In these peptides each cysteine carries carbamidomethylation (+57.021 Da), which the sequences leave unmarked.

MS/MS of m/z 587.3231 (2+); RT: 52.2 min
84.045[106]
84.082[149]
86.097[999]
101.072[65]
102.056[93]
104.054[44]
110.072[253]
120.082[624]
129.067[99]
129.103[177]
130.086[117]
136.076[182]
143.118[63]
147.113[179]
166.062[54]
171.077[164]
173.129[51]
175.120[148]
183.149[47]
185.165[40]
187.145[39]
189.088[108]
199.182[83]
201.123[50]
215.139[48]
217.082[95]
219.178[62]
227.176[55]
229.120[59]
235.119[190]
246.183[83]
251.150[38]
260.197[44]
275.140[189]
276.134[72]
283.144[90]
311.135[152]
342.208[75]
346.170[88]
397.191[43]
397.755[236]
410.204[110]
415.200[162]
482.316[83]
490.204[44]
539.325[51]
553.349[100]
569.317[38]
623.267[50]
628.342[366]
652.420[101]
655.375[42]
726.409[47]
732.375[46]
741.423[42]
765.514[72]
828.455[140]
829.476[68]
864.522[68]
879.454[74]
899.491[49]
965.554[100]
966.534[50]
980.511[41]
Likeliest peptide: [Formyl]-VFASLPQVER, probability 85%
Modified residues: formylation on the N-terminus | Formula: C53H84N14O16 | Share of listed intensity explained: 41% | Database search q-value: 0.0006 | Organism: Homo sapiens | Order not fixed by the main ion series: V1-F2, P6-E9
Peak identities:
86.10: Imm-L/I
120.08: Imm-F
628.34: y5
275.14: b2
415.20: b4-H2O
175.12: y1
828.46: y7
84.05: Imm-E-H2O
102.06: Imm-E
346.17: b3
101.07: Imm-Q
899.49: y8
741.42: y6

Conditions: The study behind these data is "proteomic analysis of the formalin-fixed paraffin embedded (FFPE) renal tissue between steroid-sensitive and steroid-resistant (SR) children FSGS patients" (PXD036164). Sample species: Homo sapiens. Sample conditions: material: kidney biopsy, formalin-fixed paraffin-embedded; clinical group: focal segmental glomerulosclerosis (children). Digest: trypsin. How were the spectra acquired? On Q Exactive HF, using HCD.